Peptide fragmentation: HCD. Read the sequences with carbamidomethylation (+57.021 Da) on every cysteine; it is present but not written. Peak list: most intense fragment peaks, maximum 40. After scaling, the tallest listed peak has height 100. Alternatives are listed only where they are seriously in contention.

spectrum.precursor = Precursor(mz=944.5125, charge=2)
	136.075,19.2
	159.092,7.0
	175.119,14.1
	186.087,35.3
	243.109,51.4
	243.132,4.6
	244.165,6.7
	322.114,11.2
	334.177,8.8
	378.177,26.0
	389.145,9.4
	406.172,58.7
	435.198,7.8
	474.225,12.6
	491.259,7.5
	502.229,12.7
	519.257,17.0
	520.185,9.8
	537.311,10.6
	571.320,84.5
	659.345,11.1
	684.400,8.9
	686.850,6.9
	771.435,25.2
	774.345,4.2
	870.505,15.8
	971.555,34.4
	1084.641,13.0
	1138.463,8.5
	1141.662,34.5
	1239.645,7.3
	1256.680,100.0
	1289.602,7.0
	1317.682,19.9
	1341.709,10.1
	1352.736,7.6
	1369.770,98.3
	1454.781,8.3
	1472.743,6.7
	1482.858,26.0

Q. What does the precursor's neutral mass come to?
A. The calculation (m/z − 1.00728) × 2 returns 1887.010 Da.

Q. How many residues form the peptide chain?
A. It contains 18 residues.

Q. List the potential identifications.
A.
- NAGYILN[Deamidated]GLTVSIPGLER, 99%

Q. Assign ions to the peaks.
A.
| m/z | ion |
|---|---|
| 1256.680 | y12 |
| 1369.770 | y13 |
| 571.320 | y5 |
| 406.172 | b4 |
| 243.109 | b3 |
| 186.087 | b2 |
| 1141.662 | y11 |
| 971.555 | y9 |
| 1482.858 | y14 |
| 378.177 | a4 |
| 771.435 | y7 |
| 136.075 | immonium Y |
| 519.257 | b5 |
| 870.505 | y8 |
| 175.119 | y1 |
| 1084.641 | y10 |
| 502.229 | b5-NH3 |
| 389.145 | b4-NH3 |
| 684.400 | y6 |
| 334.177 | GYI internal |
| 1352.736 | y13-NH3 |
| 491.259 | a5 |
| 243.132 | LE internal |

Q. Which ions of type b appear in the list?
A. b2, b3, b4 and b5.

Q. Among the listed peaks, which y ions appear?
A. y1, y5, y6, y7, y8, y9, y10, y11, y12, y13 and y14.

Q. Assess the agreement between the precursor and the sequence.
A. theoretical_mz=944.5124; error=+0.1 ppm.